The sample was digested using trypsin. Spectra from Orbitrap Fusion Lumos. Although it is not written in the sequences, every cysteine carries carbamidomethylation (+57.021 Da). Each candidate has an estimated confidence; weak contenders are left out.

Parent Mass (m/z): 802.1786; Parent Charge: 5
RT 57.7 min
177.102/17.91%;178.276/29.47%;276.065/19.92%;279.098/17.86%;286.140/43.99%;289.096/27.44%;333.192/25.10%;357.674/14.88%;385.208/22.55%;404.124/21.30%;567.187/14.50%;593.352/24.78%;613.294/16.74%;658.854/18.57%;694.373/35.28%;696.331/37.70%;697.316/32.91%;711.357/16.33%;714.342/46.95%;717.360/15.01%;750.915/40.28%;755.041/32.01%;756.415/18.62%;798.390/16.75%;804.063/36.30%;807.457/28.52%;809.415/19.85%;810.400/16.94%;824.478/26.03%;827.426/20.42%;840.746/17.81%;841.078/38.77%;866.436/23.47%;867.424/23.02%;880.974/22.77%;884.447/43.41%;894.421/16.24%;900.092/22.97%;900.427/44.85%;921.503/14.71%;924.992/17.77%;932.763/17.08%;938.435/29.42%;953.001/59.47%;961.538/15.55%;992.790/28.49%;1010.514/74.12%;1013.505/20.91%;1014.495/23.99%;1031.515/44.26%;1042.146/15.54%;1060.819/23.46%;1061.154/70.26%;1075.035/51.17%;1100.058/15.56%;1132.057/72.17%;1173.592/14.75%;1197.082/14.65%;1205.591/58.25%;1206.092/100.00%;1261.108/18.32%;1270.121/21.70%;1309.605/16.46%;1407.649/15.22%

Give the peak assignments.
276.065: internal DC
279.098: internal YD
286.140: b3
289.096: internal CQ
333.192: y2
385.208: b4
404.124: internal DCQ
567.187: internal YDCQ
613.294: b7
658.854: y11++
694.373: y12++
696.331: b8-H2O
697.316: b8-NH3
714.342: b8
750.915: y13++
755.041: y20+++
804.063: y21+++
807.457: y14++
809.415: b9-H2O
810.400: b9-NH3
824.478: y7
827.426: b9
866.436: b10-H2O
867.424: b10-NH3
880.974: y15++
884.447: b10
900.092: y23+++
900.427: y23+++ M+1
938.435: y24+++
953.001: y17++
961.538: y8
992.790: y25+++
1010.514: y18++
1013.505: b11-H2O
1014.495: b11-NH3
1031.515: b11
1060.819: y27+++
1061.154: y27+++ M+1
1075.035: y19++
1100.058: y20-CH4SO++
1132.057: y20++
1173.592: y21-CH4SO++
1197.082: y21-NH3++
1205.591: y21++
1206.092: y21++ M+1
1261.108: y22-NH3++
1309.605: b13

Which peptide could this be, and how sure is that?
* VGEVGGNTLGFYDCQFNEDGSM(ox)IIAHAFHGALHLWK - 0.98

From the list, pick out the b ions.
b3, b4, b7, b8, b9, b10, b11 and b13.

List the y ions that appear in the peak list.
y2, y7, y8, y11, y12, y13, y14, y15, y17, y18, y19, y20, y21, y23, y24, y25 and y27.

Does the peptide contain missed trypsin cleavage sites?
It has none.